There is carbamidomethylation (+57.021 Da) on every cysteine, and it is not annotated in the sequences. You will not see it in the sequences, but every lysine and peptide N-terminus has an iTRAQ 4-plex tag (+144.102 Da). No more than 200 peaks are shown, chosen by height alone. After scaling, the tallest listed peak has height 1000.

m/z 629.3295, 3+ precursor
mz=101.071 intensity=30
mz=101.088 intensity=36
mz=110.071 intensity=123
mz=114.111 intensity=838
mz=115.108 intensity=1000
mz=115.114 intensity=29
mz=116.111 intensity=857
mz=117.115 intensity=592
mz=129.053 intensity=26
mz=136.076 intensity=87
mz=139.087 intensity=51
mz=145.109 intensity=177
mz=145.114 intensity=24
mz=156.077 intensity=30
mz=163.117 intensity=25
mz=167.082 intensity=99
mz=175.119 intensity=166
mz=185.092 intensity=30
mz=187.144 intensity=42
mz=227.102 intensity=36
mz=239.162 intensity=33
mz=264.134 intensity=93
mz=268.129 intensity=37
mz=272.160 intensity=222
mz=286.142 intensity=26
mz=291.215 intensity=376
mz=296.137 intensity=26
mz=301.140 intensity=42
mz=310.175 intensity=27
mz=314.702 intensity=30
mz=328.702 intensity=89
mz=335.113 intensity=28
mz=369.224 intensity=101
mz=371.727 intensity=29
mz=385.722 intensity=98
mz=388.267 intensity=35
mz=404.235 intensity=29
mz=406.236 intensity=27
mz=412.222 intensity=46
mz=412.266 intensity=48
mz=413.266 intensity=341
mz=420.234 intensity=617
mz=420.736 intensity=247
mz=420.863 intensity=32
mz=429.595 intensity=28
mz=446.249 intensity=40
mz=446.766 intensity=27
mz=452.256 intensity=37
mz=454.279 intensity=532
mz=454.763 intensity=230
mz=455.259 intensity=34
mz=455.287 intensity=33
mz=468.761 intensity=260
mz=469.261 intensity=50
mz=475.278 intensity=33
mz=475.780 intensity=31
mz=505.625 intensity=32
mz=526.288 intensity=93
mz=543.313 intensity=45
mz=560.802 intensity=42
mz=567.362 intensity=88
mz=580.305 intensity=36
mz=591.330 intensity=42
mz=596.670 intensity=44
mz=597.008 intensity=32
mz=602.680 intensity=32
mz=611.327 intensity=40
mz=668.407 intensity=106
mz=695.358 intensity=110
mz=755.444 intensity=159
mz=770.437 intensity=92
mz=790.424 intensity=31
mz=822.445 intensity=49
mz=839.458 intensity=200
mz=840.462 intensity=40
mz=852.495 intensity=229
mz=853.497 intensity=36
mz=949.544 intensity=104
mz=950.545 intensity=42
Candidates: {"QNRLNS(ph)PPSTIYK": "99%"}
Elemental formula: C74[13C]6H133N22[15N]2O26P; Monoisotopic mass: 1884.9702 Da; Bonds covered: 10 of 12; Protein: Fibronectin type III domain-containing protein 3B (Fndc3b, Q6NWW9); Location: 203-215
Peak labels: 101.07 (immonium Q); 114.11 (reporter); 115.11 (reporter); 115.11 (reporter); 116.11 (reporter); 117.12 (reporter); 136.08 (immonium Y); 145.11 (cleaved tag); 167.08 (int. PS-H2O); 185.09 (int. PS); 268.13 (int. PST-H2O); 272.16 (b3 2+); 286.14 (int. PST); 291.22 (y1); 328.70 (b4 2+); 385.72 (b5 2+); 420.23 (b6-H3PO4 2+); 420.74 (b6-H3PO4 2+ isotope); 454.28 (y2); 468.76 (b7-H3PO4 2+); 469.26 (b7-H3PO4 2+ isotope); 475.28 (y7 2+); 475.78 (y7 2+ isotope); 526.29 (b3-NH3); 543.31 (b3); 560.80 (b9-H3PO4 2+); 567.36 (y3); 596.67 (precursor-H3PO4 3+); 597.01 (precursor-H3PO4 3+ isotope); 611.33 (b10-H3PO4 2+); 668.41 (y4); 755.44 (y5); 770.44 (b5); 839.46 (b6-H3PO4); 840.46 (b6-H3PO4 isotope); 852.50 (y6); 853.50 (y6 isotope); 949.54 (y7); 950.55 (y7 isotope)

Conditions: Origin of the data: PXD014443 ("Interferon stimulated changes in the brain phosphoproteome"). Taxonomy: Mus musculus. Sample details: material: primary astrocytes; extract: singly phosphorylated peptides; fraction: 2. The enzyme used for digestion was trypsin. Instrument used: Q Exactive.